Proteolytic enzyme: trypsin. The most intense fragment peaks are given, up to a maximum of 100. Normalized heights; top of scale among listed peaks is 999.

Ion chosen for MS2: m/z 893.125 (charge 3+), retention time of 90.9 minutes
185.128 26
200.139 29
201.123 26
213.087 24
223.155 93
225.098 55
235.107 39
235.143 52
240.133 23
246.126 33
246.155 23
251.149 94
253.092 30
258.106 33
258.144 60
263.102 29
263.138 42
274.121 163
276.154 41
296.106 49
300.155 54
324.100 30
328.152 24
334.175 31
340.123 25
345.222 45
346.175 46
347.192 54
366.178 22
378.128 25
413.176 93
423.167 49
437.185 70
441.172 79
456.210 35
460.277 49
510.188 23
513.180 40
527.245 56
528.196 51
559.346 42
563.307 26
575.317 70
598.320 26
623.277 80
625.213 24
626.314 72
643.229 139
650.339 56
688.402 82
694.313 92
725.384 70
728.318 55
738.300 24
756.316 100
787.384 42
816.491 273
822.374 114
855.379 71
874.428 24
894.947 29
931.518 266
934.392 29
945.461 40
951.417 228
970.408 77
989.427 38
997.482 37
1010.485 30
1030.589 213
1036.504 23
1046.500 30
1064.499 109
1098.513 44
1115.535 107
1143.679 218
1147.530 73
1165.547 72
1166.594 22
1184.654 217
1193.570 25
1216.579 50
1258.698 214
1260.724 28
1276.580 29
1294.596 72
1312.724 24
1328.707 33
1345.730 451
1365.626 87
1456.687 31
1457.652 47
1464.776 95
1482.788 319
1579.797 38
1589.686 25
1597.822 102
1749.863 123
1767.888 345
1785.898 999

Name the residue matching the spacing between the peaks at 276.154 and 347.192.
Measured gap 71.038 versus residue mass 71.037: a match to alanine (A).

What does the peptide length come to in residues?
24 residues in total.

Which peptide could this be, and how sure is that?
HLDEQAQELTEAKPETQAVVIAEK [very high]

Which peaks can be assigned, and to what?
{"b8": 951.417, "y11": 1184.654, "b7": 822.374, "b9": 1064.499, "b2": 251.149, "a2": 223.155, "b6": 694.313, "b12": 1365.626, "b5": 623.277, "b10-H2O": 1147.530, "b11": 1294.596, "internal-PETQAV": 626.314, "b10": 1165.547, "y2-H2O": 258.144, "internal-PETQA": 527.245, "y3": 347.192, "y4": 460.277, "y5": 559.346, "b14-NH3²⁺": 787.384, "y2": 276.154, "internal-PETQ": 456.210, "b18²⁺": 1010.485, "b9-H2O": 1046.500, "b11-H2O": 1276.580, "b8-NH3": 934.392, "internal-PET": 328.152, "a9": 1036.504, "b3": 366.178}
Probable co-eluting peptide: STDHSDLVDKLTEVAR (2+, m/z 893.45): y2 246.155, y3 345.222, b4 441.172, y5 575.317, b6 643.229, y6 688.402, b7 756.316, y7 816.491, b8 855.379, y8 931.518, b9 970.408, y9 1030.589, y10 1143.679, y11 1258.698, y12 1345.730, y13 1482.788, y14 1597.822